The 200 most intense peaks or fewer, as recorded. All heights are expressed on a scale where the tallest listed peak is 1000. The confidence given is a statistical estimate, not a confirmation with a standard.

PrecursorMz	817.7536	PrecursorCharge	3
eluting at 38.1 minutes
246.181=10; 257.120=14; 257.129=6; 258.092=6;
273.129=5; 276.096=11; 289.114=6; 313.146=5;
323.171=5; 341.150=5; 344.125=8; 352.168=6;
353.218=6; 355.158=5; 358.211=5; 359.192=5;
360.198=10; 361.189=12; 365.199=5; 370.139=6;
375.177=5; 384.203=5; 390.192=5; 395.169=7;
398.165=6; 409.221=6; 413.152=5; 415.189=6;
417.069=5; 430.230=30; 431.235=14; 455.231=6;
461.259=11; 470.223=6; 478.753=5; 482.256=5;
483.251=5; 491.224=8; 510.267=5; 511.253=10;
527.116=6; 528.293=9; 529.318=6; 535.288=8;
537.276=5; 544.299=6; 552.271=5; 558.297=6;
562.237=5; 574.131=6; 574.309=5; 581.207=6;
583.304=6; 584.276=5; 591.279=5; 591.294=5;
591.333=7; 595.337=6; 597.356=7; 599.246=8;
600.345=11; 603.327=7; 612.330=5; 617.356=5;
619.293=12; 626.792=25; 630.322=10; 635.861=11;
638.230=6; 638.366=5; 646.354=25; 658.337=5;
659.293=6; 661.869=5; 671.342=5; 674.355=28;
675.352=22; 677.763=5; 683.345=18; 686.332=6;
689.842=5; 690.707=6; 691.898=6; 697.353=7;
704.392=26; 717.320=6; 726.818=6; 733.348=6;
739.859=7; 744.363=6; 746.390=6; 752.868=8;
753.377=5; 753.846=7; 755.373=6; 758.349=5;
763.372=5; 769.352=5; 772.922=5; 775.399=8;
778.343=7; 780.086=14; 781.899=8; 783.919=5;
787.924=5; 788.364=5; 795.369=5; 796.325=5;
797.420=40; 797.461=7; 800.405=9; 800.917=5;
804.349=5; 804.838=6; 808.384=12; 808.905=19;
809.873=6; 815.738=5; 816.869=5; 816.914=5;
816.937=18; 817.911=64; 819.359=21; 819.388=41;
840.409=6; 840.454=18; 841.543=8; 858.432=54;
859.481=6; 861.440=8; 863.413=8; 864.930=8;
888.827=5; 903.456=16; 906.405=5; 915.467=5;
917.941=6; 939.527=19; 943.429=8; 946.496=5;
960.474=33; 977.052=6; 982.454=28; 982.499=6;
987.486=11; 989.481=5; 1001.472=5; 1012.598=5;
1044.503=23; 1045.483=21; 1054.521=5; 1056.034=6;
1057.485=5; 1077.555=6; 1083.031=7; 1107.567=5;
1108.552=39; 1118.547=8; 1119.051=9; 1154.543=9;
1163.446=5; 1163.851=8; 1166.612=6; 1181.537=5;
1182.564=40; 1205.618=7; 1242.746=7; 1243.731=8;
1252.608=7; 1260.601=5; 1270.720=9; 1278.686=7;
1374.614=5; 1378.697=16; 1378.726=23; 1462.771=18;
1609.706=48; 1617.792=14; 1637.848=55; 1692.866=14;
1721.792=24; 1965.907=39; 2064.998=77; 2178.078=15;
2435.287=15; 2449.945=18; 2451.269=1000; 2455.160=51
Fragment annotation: [(646.354, "y6+"), (858.432, "y8+ +PD"), (987.486, "y9+ +E"), (1044.503, "y10+ +G"), (1181.537, "y11+ +H"), (591.279, "y11++"), (1252.608, "y12+ +A"), (626.792, "y12++"), (683.345, "y13++ +L"), (840.454, "b8+"), (939.527, "b9+ +V"), (600.345, "b11++ +FL"), (1270.720, "b12+ +A"), (635.861, "b12++"), (704.392, "b13++ +H"), (797.420, "b15++ +GE"), (903.456, "b17++ +PD"), (558.297, "y5-NH3+"), (744.363, "y7-NH3+"), (840.409, "y8-H2O+"), (461.259, "b9-H2O++"), (535.288, "b10-NH3++"), (591.333, "b11-H2O++"), (2451.269, "precursor+")]
Candidates, best first:
#1 DRLPITGSVFLAHGEPDATEGLR	good, 90%
Elemental formula: C107H171N31O35 | Precursor mass error: -6.7 ppm | Intensity explained: 45% | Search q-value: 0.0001 | Protein match: Metallo-beta-lactamase protein (CCNA_00854, A0A0H3C7Z2) | Protein positions: 419-441 | Species: Caulobacter vibrioides | Measured neutral mass: 2450.239 Da
Another precursor seems to contribute: GQATGLFSQAMIAPDK [z=2] - y3+ 359.192, y4+ 430.230, y6+ 674.355, b7+ 675.352, y13+ 1378.697

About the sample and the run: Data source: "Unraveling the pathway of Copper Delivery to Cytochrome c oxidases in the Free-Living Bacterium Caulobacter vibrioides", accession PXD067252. Derived from Caulobacter vibrioides NA1000. The sample: strain: NA1000; material: whole cells. Digestion: trypsin. Mass spectrometer used: timsTOF Pro.